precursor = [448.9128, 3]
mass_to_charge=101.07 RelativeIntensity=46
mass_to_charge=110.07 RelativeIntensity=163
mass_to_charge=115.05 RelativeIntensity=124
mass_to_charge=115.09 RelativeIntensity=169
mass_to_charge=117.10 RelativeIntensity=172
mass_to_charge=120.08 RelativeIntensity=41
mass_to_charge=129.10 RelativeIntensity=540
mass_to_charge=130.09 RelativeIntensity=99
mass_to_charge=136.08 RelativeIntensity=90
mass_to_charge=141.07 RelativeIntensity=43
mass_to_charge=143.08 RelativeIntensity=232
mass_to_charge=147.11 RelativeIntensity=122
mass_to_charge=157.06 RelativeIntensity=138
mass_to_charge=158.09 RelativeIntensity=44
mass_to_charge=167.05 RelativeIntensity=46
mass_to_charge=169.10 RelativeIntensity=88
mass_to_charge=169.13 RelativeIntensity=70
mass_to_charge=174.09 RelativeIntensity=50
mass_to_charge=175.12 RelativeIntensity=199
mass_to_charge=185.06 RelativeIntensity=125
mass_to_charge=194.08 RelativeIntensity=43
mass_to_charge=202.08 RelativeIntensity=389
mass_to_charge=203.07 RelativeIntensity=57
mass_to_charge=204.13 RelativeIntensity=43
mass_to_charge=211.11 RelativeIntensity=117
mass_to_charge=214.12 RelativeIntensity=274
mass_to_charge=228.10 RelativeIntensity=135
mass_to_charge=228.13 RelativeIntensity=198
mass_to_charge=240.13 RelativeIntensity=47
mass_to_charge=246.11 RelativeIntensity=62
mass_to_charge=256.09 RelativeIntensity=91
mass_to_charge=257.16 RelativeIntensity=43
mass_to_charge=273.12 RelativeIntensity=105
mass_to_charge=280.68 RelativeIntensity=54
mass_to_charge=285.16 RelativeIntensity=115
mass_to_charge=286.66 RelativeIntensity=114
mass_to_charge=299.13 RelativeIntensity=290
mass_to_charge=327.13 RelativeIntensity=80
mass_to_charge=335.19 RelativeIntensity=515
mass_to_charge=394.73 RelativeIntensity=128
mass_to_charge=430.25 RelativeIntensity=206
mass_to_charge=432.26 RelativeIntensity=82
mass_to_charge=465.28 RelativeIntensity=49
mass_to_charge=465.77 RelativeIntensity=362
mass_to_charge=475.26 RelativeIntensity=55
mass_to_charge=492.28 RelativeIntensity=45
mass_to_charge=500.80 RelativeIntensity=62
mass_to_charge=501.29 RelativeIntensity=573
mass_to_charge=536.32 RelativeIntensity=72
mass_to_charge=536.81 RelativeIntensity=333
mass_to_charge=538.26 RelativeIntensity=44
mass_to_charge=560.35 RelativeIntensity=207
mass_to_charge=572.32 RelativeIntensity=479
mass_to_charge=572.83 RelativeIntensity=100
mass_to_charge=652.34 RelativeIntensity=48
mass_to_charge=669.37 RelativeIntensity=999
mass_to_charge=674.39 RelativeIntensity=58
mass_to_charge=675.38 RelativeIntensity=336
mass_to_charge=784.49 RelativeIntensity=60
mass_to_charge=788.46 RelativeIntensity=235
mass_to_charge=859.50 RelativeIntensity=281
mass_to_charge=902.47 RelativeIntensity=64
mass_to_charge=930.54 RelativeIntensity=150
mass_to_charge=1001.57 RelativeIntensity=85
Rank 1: SNAAAAALDKKQ(deam)R
Assignment confidence: 0.99
Other candidates: n/a
PTMs: deamidation on Q12; Precursor mass error: +0.6 ppm; Explained intensity: 48%; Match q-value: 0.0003; Order taken from the database: S1-N2, K11-Q12
Annotation: 501.29 y9++; 202.08 b2; 465.77 y8++; 675.38 y5; 536.81 y10++; 859.50 y7; 214.12 internal-AAA; 788.46 y6; 143.08 internal-AA; 560.35 y4; 430.25 y7++; 175.12 y1; 115.09 internal-AA-CO; 930.54 y8; 394.73 y6++; 185.06 b2-NH3; 285.16 internal-AAAA; 273.12 b3; 256.09 b3-NH3; 1001.57 y9; 432.26 y3; 327.13 b4-NH3; 280.68 y4++; 174.09 a2; 652.34 b8-H2O; 492.28 y9-H2O++; 158.09 y1-NH3

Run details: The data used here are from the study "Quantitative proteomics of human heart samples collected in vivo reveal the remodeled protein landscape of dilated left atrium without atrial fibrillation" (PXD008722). This sample is of Homo sapiens origin. Conditions of this sample: material: right atrium biopsy; clinical group: mitral valve regurgitation; fraction: 11. Protein digestion was performed with trypsin. Recorded with HCD fragmentation (instrument: Q Exactive).